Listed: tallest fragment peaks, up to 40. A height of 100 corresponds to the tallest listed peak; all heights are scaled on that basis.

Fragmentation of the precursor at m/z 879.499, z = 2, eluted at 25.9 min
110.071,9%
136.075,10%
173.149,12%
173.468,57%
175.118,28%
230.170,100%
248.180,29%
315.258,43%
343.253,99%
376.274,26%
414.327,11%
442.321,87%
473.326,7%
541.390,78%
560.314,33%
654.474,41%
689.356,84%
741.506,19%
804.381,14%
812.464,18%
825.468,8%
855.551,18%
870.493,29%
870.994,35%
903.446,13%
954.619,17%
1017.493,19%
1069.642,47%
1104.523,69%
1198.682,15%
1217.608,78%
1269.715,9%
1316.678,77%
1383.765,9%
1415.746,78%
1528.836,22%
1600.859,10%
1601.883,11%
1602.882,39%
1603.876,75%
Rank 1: (+229.16)-LVVLSNVDEANISR
Certainty: 99%
Not ruled out: none in contention
Modified residues: a TMT 6/10/11-plex tag on the N-terminus; Formula: C73[13C]4H133N20[15N]O25; Species: Chaetomium thermophilum
Assigned peaks:
mz,ion
175.118,y1
230.170,cleaved tag
315.258,a1
343.253,b1
414.327,a2
442.321,b2
541.390,b3
560.314,y5
654.474,b4
689.356,y6
741.506,b5
804.381,y7
855.551,b6
870.493,prec-H2O++
870.994,prec-NH3++
903.446,y8
954.619,b7
1017.493,y9
1069.642,b8
1104.523,y10
1198.682,b9
1217.608,y11
1269.715,b10
1316.678,y12
1383.765,b11
1415.746,y13

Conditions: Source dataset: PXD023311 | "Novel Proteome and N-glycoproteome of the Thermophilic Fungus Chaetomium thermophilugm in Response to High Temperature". Sampled organism(s): Thermochaetoides thermophila. Conditions of this sample: strain: CGMCC 3.17990; material: mycelium; medium: CCM medium; time: 3 days growth; temperature: 30, 50 and 55 °C mixed in one TMT set; fraction: 5. The digestion used trypsin. Recorded with HCD fragmentation (instrument: Q Exactive Plus).